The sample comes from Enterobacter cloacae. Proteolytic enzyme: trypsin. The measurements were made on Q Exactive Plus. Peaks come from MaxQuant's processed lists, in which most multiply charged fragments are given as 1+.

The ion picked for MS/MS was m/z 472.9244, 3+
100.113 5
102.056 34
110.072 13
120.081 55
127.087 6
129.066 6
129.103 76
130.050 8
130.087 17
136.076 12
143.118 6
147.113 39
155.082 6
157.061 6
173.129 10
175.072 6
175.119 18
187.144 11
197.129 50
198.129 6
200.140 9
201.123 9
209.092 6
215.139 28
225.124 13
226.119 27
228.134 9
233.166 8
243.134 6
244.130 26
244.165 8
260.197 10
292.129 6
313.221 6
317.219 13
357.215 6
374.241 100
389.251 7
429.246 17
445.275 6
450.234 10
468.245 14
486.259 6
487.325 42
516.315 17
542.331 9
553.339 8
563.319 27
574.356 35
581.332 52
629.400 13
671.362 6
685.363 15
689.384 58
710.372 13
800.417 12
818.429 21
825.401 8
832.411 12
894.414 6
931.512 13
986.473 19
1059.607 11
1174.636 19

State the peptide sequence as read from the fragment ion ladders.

The precursor at m/z 472.9244 with charge 3+ has a neutral mass of 1415.751 Da.

The y ions, taken from the C-terminus, build up from water plus a proton (19.018):
y1 147.113: +128.095 = K
y2 260.197: +113.084 = L/I
y3 317.219: +57.022 = G
y4 374.241: +57.022 = G
y5 487.325: +113.084 = L/I
y6 574.356: +87.031 = S
y7 689.384: +115.028 = tentatively D
y8 818.429: +129.045 = E
y9 931.512: +113.083 = L/I
y10 1059.607: +128.095 = K
y11 1174.636: +115.029 = D
Last y ion to whole peptide (MH+): 242.12 = a gap, perhaps E + L/I, or K + N

Start at 1.007 (a proton) and follow the b series from the N-terminus:
b2 243.134: +242.127 = a gap, perhaps E + L/I, or K + N
b4 486.259: +243.125 = a gap, perhaps D + K, or R + S

What the steps support is <242.127>DKLE<115.028>SLGGLK; they leave the rest open. L stands for leucine or isoleucine, which have the same mass.

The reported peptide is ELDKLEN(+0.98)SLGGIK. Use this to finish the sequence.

The gap of 242.127 is EL, calculated 242.127.
The gap of 115.028 is N(+0.98), calculated 115.027.
Total: 1415.751 Da calculated, 1415.751 Da from the precursor.

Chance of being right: 99%
Fragment assignments: 374.241 (y_4); 129.103 (y_1-H2O); 689.384 (y_7); 581.332 (b_5-H2O); 487.325 (y_5); 147.113 (y_1); 574.356 (y_6); 102.056 (a_1); 215.139 (a_2); 244.130 (internal DK); 818.429 (y_8); 1174.636 (y_11); 130.087 (y_1-NH3); 468.245 (b_4-H2O); 317.219 (y_3); 710.372 (b_6-H2O); 931.512 (y_9); 225.124 (b_2-H2O); 800.417 (y_8-H2O); 1059.607 (y_10); 173.129 (internal SL-CO); 260.197 (y_2); 228.134 (internal LGG); 201.123 (internal SL); 825.401 (b_7-H2O); 244.165 (y_5 2+); 486.259 (b_4); 357.215 (y_4-NH3); 243.134 (b_2)